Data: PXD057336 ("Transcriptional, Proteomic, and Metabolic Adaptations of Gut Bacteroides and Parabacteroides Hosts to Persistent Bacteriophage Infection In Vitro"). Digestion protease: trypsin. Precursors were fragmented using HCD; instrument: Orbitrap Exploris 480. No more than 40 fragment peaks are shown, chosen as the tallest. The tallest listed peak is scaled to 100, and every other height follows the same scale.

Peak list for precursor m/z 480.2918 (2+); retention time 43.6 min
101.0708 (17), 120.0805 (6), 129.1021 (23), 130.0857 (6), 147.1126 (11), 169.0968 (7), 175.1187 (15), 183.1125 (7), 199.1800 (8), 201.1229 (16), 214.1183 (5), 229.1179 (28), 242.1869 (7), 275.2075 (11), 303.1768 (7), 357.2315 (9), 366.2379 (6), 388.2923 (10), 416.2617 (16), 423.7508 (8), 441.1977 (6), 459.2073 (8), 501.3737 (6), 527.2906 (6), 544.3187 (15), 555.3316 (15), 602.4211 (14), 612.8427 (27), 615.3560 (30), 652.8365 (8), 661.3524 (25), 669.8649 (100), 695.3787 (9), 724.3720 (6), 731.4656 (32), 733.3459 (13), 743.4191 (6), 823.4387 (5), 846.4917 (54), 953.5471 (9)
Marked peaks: y1 (147.11) | y2 (275.21) | y3 (388.29) | y4 (501.37) | y5 (602.42) | y6 (731.47) | y6^2+ (366.24) | y7 (846.49) | y7^2+ (423.75) | b2 (229.12) | b4 (459.21) | y1-18 (129.10) | y1-17 (130.09) | y6-18^2+ (357.23) | b4-18 (441.20) | a2 (201.12)
Peptide candidates:
1. LDETILKK: 99%
Formula: C43H78N10O14
Theoretical neutral mass: 958.5699 Da
Precursor mass error: -0.9 ppm
Matched intensity: 40%
Backbone bonds with an ion: 7 of 7
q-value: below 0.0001
Protein: CTP synthase (pyrG, A0A6N2SFB1)
Observed mass: 958.569 Da
Order not shown by the fragments: none